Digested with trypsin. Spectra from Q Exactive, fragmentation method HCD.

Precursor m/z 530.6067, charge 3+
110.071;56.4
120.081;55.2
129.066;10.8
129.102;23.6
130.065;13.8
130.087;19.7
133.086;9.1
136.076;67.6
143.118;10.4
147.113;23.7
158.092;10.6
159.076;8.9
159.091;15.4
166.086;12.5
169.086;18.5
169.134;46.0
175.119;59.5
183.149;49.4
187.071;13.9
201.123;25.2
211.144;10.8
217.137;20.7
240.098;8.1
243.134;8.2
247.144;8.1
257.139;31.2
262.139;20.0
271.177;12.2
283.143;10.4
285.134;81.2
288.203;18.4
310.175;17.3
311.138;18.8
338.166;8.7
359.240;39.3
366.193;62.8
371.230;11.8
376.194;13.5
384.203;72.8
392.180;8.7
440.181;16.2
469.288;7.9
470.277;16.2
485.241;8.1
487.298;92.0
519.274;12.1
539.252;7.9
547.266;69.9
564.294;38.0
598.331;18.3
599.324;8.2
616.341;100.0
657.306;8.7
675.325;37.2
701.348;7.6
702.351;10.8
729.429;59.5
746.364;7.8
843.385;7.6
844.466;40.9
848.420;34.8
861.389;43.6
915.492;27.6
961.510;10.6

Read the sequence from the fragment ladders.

For the precursor at m/z 530.6067 in charge state 3+, the neutral mass is 1588.798 Da.

y series | from C-terminus | start H2O + H+ (19.018):
y1 175.119: +156.101 = R
y2 288.203: +113.084 = L/I
y3 359.240: +71.037 = A
y4 487.298: +128.058 = Q
y5 616.341: +129.043 = E
y6 729.429: +113.088 = L/I
y(n) 915.492: +186.063 = possibly W, or A + D, or E + G
MH+ exceeds the last y ion by 674.31, corresponding to an unread stretch

b series, N-terminal residue first, counted from a proton (1.007):
b2 285.134: +284.127 = possibly F + H
b3 384.203: +99.069 = V
b4 547.266: +163.063 = Y
b5 675.325: +128.059 = Q
b6 746.364: +71.039 = A
b7 861.389: +115.025 = D

Sequence with mass gaps: [gap 284.127]VYQADLEQALR. L stands for leucine or isoleucine, which have the same mass.

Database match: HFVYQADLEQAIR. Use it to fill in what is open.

Gap 284.127 -> HF (284.127)
Total: 1588.800 Da calculated, 1588.798 Da from the precursor.

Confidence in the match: firm
Annotated peaks: 616.341 is y5+ | 487.298 is y4+ | 285.134 is b2+ | 384.203 is b3+ | 547.266 is b4+ | 136.076 is immonium Y | 366.193 is b3-H2O+ | 729.429 is y6+ | 175.119 is y1+ | 110.071 is immonium H | 120.081 is immonium F | 861.389 is b7+ | 359.240 is y3+ | 675.325 is b5+ | 257.139 is a2+ | 915.492 is y8+ | 288.203 is y2+ | 598.331 is y5-H2O+ | 187.071 is int(AD) | 271.177 is y2-NH3+ | 519.274 is a4+ | 158.092 is y1-NH3+ | 159.076 is int(AD-CO) | 338.166 is b5++ | 243.134 is int(LE) | 247.144 is int(FV) | 469.288 is y4-H2O+ | 746.364 is b6+ | 843.385 is b7-H2O+